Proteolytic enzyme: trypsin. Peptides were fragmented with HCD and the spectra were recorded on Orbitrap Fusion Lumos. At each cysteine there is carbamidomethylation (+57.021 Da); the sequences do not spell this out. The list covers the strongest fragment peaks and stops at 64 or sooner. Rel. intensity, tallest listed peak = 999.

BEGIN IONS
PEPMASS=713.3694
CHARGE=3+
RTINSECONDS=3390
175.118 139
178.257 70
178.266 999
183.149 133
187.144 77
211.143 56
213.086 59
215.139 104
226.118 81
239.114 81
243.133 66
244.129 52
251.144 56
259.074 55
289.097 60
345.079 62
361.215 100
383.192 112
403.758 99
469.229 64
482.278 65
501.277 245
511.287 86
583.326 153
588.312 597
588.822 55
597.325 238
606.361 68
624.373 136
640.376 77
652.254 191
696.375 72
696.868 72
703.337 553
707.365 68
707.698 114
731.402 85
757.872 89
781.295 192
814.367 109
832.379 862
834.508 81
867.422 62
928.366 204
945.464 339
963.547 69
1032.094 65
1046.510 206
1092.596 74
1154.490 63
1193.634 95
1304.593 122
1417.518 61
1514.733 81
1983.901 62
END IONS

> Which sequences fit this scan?
PGIDKLPIEETLEDSPQTR
Confidence: 0.99

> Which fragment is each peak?
175.118 = y1; 183.149 = internal-LP-CO; 187.144 = internal-TL-CO; 211.143 = internal-LP; 215.139 = internal-TL; 226.118 = internal-PQ; 243.133 = internal-IE; 244.129 = internal-DK; 251.144 = y4(2+); 361.215 = b7(2+); 383.192 = b4; 469.229 = internal-PIEE; 482.278 = b9(2+); 501.277 = y4; 511.287 = b5; 588.312 = y5; 597.325 = b11(2+); 606.361 = b6-H2O; 624.373 = b6; 703.337 = y6; 707.365 = parent-H2O(3+); 707.698 = parent-NH3(3+); 757.872 = y13(2+); 814.367 = y7-H2O; 832.379 = y7; 834.508 = b8; 945.464 = y8; 963.547 = b9; 1046.510 = y9; 1092.596 = b10; 1193.634 = b11; 1304.593 = y11; 1514.733 = y13

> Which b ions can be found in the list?
b4, b5, b6, b7, b8, b9, b10 and b11.